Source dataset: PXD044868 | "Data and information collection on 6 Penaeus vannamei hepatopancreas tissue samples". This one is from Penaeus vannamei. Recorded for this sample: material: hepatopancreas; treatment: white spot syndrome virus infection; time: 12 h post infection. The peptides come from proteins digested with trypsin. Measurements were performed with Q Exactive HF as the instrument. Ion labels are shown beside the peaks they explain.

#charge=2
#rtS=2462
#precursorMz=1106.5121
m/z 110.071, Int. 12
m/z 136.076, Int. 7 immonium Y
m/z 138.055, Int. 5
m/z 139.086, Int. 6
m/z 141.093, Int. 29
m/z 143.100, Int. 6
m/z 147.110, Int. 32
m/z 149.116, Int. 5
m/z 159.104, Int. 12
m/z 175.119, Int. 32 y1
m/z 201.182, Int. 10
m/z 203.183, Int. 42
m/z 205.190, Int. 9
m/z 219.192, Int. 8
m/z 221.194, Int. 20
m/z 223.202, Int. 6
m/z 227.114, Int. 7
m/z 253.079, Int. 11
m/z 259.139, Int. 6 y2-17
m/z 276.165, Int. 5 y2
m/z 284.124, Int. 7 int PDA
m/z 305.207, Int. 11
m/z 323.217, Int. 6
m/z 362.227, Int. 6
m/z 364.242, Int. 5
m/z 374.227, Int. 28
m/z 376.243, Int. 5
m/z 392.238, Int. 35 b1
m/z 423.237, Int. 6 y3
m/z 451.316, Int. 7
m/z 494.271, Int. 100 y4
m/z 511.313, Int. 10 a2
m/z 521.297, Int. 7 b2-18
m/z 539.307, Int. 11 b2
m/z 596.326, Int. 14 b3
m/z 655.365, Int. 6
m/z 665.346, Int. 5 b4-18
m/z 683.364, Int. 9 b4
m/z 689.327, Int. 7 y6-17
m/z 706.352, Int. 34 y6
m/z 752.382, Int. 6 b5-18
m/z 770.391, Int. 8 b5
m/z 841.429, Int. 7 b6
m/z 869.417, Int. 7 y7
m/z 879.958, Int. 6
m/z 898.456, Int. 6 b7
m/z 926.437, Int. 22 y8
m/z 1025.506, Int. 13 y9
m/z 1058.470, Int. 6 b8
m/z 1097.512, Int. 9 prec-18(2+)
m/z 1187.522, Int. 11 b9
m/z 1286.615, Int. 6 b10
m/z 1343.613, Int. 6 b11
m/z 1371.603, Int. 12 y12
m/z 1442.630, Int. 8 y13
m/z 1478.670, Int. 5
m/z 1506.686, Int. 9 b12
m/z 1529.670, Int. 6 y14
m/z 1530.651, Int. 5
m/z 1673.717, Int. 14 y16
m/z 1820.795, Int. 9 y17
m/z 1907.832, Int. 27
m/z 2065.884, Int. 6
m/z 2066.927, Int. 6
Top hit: (+304.21)-SFGSSAGC(+57.02)EVGYPDAFTR (almost certain, 99%)
Molecular formula: C89[13C]7H142N25[15N]O32S
Calculated monoisotopic mass: 2211.0209 Da
Precursor mass error: -5.1 ppm
Explained intensity: 57%
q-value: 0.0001
Organism: Penaeus vannamei
Observed mass: 2211.010 Da
Peptide ends: one end was not made by the enzyme